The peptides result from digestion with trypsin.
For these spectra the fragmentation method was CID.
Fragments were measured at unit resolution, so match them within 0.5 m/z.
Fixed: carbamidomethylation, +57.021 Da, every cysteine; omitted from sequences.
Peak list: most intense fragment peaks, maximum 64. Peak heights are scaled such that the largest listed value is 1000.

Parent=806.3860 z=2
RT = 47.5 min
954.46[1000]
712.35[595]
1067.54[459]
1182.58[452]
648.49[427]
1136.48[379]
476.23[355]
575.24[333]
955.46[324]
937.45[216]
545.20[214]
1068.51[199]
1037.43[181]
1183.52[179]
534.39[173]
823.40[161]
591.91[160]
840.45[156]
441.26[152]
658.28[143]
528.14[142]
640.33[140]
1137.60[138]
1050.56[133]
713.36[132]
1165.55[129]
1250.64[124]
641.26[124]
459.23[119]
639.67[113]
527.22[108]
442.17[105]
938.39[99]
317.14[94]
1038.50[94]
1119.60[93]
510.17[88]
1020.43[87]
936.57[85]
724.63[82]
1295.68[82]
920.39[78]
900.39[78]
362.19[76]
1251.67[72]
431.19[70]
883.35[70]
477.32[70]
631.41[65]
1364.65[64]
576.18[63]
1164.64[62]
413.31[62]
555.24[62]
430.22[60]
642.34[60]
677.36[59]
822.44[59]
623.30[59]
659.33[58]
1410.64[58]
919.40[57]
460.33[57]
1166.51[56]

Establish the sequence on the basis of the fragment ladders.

At charge 2+, a precursor m/z of 806.3860 gives a neutral mass of 1610.757 Da.

y ions, from the C-terminus, starting at water plus a proton (19.018):
y? 362.19: +343.17 = a gap of unknown composition
y? 476.23: +114.04 = N
y? 575.24: +99.01 = V
y? 712.35: +137.11 = H
y? 840.45: +128.10 = K/Q
y? 954.46: +114.01 = N
y? 1067.54: +113.08 = L/I
y? 1182.58: +115.04 = D
y? 1295.68: +113.10 = L/I
y? 1410.64: +114.96 = D
Interval from the last y ion to the full peptide (MH+): 201.12 = maybe N + S; order not shown

b series, read from the N-terminus, beginning at a proton (1.007):
b? 317.14: +316.13 = maybe C(+57.02) + R; order not shown
b? 430.22: +113.08 = L/I
b? 545.20: +114.98 = D
b? 658.28: +113.08 = L/I
b? 900.39: +242.11 = maybe E + L/I, or K/Q + N; order not shown
b? 1037.43: +137.04 = H
b? 1136.48: +99.05 = V
b? 1250.64: +114.16 = N
b? 1364.65: +114.01 = N
Last b -> MH+ - H2O (whole peptide): 229.10 = maybe D + N, or K/Q + T; order not shown

Reading, N- to C-terminus: [gap 201.12]DLDLN(K/Q)HVNN[gap 229.10] (unresolved stretches are given as masses). Mass does not tell L from I, so L stands for either.

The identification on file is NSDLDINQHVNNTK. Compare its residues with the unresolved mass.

NS accounts for the 201.12 gap (calc. 201.075).
TK accounts for the 229.10 gap (calc. 229.143).
Whole peptide: calculated 1610.765 Da, measured 1610.757.

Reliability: firm
Fragment matches:
362.19: y3 +NTK
476.23: y4 +N
575.24: y5 +V
712.35: y6 +H
840.45: y7 +Q
954.46: y8 +N
1067.54: y9 +I
534.39: y9++
1182.58: y10 +D
591.91: y10++
1295.68: y11 +L
648.49: y11++
1410.64: y12 +D
317.14: b3 +NSD
430.22: b4 +L
545.20: b5 +D
658.28: b6 +I
900.39: b8 +NQ
1037.43: b9 +H
1136.48: b10 +V
1250.64: b11 +N
1364.65: b12 +N
459.23: y4-NH3
822.44: y7-H2O
823.40: y7-NH3
937.45: y8-NH3
1050.56: y9-NH3
1164.64: y10-H2O
1165.55: y10-NH3
527.22: b5-H2O
528.14: b5-NH3
640.33: b6-H2O
883.35: b8-NH3
1020.43: b9-NH3
477.32: y4 M+1
576.18: y5 M+1
659.33: b6 M+1
713.36: y6 M+1
938.39: y8-NH3 M+1
955.46: y8 M+1
1038.50: b9 M+1
1068.51: y9 M+1
1137.60: b10 M+1
1166.51: y10-NH3 M+1
1183.52: y10 M+1
1251.67: b11 M+1